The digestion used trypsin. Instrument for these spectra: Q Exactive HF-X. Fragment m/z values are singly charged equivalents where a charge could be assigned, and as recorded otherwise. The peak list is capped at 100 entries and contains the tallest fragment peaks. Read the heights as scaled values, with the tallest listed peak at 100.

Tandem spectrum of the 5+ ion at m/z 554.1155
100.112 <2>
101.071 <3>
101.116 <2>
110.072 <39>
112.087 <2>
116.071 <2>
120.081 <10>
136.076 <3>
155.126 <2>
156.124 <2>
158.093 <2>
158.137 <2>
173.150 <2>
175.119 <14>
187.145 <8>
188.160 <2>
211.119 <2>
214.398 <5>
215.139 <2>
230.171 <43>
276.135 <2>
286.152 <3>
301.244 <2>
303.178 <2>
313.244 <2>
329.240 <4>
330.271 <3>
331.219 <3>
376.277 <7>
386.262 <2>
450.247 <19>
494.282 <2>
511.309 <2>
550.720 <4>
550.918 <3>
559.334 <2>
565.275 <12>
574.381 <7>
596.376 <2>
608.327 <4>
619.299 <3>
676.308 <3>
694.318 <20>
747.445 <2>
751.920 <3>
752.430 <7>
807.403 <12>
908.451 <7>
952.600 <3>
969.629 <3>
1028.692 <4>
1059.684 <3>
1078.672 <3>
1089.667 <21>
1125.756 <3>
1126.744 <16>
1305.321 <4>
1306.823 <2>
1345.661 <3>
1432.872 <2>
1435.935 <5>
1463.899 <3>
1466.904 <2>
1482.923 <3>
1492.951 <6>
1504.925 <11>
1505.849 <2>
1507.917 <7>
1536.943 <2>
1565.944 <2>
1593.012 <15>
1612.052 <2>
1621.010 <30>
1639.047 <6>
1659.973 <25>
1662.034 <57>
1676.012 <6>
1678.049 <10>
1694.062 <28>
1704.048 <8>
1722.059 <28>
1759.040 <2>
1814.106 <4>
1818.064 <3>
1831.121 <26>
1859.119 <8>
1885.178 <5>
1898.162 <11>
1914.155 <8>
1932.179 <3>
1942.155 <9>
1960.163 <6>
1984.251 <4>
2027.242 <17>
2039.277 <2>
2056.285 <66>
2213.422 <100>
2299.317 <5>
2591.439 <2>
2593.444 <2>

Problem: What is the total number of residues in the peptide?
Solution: Length: 17 residues.

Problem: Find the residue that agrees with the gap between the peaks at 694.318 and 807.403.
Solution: The gap amounts to 113.085; the matching residue is leucine or isoleucine (L/I) at residue mass 113.084.

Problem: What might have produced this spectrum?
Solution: [+229.1629]-TYNLK[+229.1629]K[+229.1629]GQTHTLEDFQR
Probability correct: 0.99

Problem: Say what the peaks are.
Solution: tag ion at 230.17, imm H at 110.07, b8 at 1621.01, b9 at 1722.06, a9 at 1694.06, a10 at 1831.12, y5 at 694.32, y3 at 450.25, a8 at 1593.01, y1 at 175.12, y4 at 565.28, y6 at 807.40, imm F at 120.08, b11-18 at 1942.16, b9-18 at 1704.05, b10 at 1859.12, y7 at 908.45, b7 at 1492.95, b11 at 1960.16, b6 at 1435.94, b14-18 at 2299.32, b3 at 608.33, b5 at 1078.67, y2-17 at 286.15, y5-18 at 676.31, imm Y at 136.08, imm Q at 101.07, a11 at 1932.18, b1 at 331.22, y1-17 at 158.09, b2 at 494.28, y2 at 303.18, imm R-17 at 112.09

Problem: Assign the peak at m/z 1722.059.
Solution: The ion observed at m/z 1722.059 is b9. It represents the first 9 residues (TYNLKKGQT), charge 1+.

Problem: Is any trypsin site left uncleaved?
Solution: 2 altogether: after K5 and K6.

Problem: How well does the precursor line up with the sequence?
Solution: Compared with the calculated m/z (554.1159), the error amounts to -0.8 ppm.

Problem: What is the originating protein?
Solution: 3-hydroxyacyl-CoA dehydrogenase type-2 (HSD17B10, Q99714), residues 100 to 116.